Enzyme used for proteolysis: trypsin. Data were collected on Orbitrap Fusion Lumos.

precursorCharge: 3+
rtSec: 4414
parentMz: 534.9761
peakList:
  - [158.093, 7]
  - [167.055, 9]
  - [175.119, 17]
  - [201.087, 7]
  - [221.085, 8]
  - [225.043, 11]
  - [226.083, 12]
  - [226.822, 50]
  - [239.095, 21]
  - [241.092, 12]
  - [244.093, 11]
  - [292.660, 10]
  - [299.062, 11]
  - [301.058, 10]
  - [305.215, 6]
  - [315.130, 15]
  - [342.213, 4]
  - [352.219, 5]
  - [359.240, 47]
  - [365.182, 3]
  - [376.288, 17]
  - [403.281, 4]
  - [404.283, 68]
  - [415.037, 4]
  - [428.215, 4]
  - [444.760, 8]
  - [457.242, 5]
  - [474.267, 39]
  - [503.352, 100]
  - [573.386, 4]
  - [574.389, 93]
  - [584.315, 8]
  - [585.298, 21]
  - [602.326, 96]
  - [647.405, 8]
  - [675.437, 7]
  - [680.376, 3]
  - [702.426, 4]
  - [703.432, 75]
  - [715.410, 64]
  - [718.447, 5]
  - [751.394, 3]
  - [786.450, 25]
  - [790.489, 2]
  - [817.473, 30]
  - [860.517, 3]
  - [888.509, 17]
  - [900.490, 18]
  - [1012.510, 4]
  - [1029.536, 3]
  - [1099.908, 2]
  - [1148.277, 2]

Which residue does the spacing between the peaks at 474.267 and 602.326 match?
Here the gap is 128.059, a match for glutamine (Q) with its residue mass of 128.059.

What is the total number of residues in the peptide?
Its length is 12 residues.

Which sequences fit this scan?
[+304.2071]-VVAENALQDALR, probability 99%

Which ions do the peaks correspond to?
{"y1-NH3": 158.093, "y1": 175.119, "internal-AE": 201.087, "internal-EN-H2O": 226.083, "internal-EN": 244.093, "y5-H2O^2": 292.660, "intact tag": 305.215, "internal-AEN": 315.130, "y3-NH3": 342.213, "y3": 359.240, "a1": 376.288, "b1": 404.283, "internal-ENAL": 428.215, "y4-NH3": 457.242, "y4": 474.267, "b2": 503.352, "b3": 574.389, "y5-H2O": 584.315, "y5-NH3": 585.298, "y5": 602.326, "a4": 675.437, "b4": 703.432, "y6": 715.410, "y7": 786.450, "b5": 817.473, "a6": 860.517, "b6": 888.509, "y8": 900.490, "y9-NH3": 1012.510, "y9": 1029.536}

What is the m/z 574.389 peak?
At m/z 574.389: b3, corresponding to the first 3 residues (VVA), charge 1+.